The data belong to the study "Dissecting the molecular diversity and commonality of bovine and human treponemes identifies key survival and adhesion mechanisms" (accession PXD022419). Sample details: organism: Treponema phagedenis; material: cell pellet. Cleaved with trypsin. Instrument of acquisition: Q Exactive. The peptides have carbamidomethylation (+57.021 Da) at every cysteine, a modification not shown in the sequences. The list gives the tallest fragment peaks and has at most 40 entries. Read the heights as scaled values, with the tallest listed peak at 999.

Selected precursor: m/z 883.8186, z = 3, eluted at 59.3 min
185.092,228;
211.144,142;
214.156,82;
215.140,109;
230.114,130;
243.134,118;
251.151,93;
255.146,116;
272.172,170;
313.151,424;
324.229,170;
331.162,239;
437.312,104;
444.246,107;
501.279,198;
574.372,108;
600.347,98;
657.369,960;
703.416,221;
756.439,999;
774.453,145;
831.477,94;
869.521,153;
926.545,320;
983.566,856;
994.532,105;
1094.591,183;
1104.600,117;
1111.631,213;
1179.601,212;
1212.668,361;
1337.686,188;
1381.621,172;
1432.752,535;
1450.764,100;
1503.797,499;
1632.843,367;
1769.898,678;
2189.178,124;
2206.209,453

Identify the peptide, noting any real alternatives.
TTQLPIILHEAGYTQGGIVGVTQPR (firm, 99%)

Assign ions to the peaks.
756.439 = y7; 657.369 = y6; 983.566 = y10; 1769.898 = y17; 1432.752 = y14; 1503.797 = y15; 2206.209 = y21; 313.151 = b3-H2O; 1632.843 = y16; 1212.668 = y12; 926.545 = y9; 331.162 = b3; 185.092 = b2-H2O; 703.416 = PIILHE internal; 1111.631 = y11; 501.279 = y4; 1094.591 = y11-NH3; 272.172 = y2; 324.229 = LPI internal; 869.521 = y8; 211.144 = LP internal; 230.114 = TQ internal; 2189.178 = y21-NH3; 255.146 = y2-NH3; 574.372 = PIILH internal; 444.246 = b4; 437.312 = LPII internal; 600.347 = y5; 251.151 = LH internal